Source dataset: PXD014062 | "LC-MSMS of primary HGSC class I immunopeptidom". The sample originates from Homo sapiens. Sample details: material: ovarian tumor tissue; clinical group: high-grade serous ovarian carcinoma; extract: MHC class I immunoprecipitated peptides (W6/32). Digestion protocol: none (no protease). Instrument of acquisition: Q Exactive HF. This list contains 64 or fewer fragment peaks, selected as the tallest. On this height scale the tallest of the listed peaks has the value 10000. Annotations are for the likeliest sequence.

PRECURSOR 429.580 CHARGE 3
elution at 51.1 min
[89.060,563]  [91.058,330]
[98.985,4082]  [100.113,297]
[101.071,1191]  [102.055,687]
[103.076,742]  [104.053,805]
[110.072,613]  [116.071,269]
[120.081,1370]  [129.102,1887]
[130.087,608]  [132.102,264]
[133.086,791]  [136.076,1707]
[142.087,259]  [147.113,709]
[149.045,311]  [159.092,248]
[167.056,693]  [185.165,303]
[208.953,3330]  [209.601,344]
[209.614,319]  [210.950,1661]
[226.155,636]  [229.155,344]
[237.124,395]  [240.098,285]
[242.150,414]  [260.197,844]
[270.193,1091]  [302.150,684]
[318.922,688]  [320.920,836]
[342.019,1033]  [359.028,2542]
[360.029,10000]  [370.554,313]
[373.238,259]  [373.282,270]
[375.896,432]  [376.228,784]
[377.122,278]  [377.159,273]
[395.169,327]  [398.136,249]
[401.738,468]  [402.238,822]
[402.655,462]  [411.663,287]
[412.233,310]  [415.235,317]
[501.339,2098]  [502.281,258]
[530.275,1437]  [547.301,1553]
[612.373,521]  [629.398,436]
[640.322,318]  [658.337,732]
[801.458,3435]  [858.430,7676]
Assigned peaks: 147.113 (y1), 260.197 (y2), 373.282 (y3), 501.339 (y5), 629.398 (y6), 270.193 (b2), 530.275 (b4), 658.337 (b5), 129.102 (y1-H2O), 130.087 (y1-NH3), 612.373 (y6-NH3), 640.322 (b5-H2O), 373.238 (a3), 502.281 (a4), 101.071 (Q immonium), 102.055 (E immonium), 104.053 (M immonium)
Shortlist:
  RLMEQQGALLK (strong)
Modifications: none
Monoisotopic mass: 1285.7176 Da
Intensity explained: 21%
Cleavages seen: 7 of 10
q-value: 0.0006